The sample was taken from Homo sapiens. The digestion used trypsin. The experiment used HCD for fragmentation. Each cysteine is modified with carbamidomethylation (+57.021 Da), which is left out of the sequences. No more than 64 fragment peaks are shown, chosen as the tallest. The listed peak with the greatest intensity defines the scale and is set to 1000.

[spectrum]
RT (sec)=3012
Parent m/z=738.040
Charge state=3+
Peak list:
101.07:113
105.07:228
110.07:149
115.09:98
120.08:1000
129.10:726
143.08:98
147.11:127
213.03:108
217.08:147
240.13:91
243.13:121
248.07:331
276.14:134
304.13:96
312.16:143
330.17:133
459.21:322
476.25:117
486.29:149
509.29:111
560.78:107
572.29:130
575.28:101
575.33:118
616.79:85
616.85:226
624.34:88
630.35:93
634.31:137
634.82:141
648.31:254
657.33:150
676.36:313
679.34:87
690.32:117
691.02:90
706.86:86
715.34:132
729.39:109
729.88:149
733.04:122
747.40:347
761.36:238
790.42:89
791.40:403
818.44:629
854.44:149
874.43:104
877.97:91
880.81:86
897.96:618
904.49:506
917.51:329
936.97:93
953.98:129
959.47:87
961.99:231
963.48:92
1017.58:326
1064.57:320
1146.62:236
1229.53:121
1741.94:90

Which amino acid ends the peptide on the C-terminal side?
Lysine (K).

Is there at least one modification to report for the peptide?
No, none to report.

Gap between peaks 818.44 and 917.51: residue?
Here the gap is 99.07, a match for valine (V) with its residue mass of 99.07.

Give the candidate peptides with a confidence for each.
AAFQSQYKSHFVAASLSNQK, probability 0.99

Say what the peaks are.
  101.07 immonium Q
  110.07 immonium H
  115.09 a2
  120.08 immonium F
  129.10 y1-H2O
  143.08 b2
  147.11 y1
  276.14 internal FQ
  476.25 y4
  648.31 b11++
  676.36 y6
  729.39 y7-H2O
  747.40 y7
  790.42 y14++
  818.44 y8
  854.44 y15++
  897.96 y16++
  917.51 y9
  961.99 y17++
  1064.57 y10

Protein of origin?
ATP-dependent RNA helicase DDX42 (DDX42, Q86XP3), residues 701 to 720.